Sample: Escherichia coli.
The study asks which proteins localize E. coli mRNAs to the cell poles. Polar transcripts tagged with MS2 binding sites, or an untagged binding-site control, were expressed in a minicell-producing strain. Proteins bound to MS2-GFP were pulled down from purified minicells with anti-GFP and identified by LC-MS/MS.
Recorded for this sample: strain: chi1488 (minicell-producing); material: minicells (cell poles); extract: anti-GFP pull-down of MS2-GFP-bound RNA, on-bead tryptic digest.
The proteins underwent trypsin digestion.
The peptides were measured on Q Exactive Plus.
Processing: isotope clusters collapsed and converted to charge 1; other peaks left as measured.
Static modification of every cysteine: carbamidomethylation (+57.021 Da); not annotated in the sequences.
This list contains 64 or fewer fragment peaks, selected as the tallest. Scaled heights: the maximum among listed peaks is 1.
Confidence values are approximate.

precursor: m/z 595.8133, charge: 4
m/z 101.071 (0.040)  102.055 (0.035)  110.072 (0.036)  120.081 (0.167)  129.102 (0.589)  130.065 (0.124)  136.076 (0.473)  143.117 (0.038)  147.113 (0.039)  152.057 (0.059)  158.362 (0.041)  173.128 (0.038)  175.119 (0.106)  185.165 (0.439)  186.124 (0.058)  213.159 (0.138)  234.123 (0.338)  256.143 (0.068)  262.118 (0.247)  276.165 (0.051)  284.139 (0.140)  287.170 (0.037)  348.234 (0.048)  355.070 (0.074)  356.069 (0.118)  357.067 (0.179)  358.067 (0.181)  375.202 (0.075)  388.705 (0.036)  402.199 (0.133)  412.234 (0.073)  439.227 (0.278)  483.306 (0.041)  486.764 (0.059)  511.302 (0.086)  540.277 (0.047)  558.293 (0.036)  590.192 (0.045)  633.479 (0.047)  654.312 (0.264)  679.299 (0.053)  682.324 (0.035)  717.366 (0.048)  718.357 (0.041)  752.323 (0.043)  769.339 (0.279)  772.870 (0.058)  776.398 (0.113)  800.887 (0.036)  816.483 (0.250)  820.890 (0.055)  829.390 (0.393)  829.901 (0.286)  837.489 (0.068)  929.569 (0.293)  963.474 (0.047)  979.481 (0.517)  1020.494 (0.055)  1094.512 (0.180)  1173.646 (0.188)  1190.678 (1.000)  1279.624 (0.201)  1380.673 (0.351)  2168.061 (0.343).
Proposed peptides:
1) LVKPWVGGYTGKDPLDNTYTR (0.99)
Matched intensity: 49%; Cleavages seen: 15 of 20; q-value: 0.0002; From protein: Periplasmic oligopeptide-binding protein OppA (oppA, P23843); Protein positions: 516-536; Precursor neutral mass: 2379.224 Da
Annotated peaks:
y8+: 979.481
immonium Y: 136.076
a2+: 185.165
y15++: 829.390
y12+: 1380.673
y19+: 2168.061
y6+: 769.339
y3+: 439.227
y5+: 654.312
y11+: 1279.624
y9+: 1094.512
internal PW: 284.139
b2+: 213.159
internal TGKD: 402.199
y1+: 175.119
internal VKPW: 511.302
internal KPW: 412.234
internal PW-CO: 256.143
b8+: 837.489
internal GK: 186.124
y15-NH3++: 820.890
y18++: 1020.494
y2+: 276.165
y4+: 540.277
y6-NH3+: 752.323
internal TGK: 287.170
y14++: 800.887
y12-NH3++: 682.324